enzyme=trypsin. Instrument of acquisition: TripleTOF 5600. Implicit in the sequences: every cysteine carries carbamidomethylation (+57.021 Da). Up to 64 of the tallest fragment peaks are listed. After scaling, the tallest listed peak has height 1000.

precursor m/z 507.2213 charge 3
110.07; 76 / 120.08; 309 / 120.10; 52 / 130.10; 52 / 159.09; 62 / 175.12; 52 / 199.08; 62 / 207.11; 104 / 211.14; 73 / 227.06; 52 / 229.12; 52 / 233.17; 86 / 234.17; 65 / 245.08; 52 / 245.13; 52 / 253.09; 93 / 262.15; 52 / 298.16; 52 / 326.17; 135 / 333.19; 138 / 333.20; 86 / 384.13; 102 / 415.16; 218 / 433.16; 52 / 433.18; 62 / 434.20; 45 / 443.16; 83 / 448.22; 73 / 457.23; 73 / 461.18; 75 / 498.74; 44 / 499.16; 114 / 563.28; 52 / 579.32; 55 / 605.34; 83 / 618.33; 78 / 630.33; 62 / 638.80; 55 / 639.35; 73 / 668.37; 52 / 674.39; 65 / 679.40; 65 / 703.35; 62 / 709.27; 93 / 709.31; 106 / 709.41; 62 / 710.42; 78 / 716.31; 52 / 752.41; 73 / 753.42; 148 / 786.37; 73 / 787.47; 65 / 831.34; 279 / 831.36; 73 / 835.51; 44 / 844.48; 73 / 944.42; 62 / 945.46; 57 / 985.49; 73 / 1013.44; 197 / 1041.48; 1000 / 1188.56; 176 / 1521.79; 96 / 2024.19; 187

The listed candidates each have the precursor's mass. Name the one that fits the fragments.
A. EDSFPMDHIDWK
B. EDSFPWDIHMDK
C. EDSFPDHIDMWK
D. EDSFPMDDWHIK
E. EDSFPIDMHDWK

Best fit: E
Compare the matched b and y ions: 6 for A, 4 for B, 5 for C, 4 for D and 8 for E.

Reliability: 0.99
Fragment annotation: 333.19 [y2 +WK], 448.22 [y3 +D], 716.31 [y5 +MH], 831.34 [y6 +D], 944.42 [y7 +I], 1041.48 [y8 +P], 1188.56 [y9 +F], 245.08 [b2 +ED], 227.06 [b2-H2O], 461.18 [b4-H2O], 326.17 [int PID], 384.13 [int DMH], 499.16 [int DMHD], 110.07 [imm H], 120.08 [imm F], 159.09 [imm W]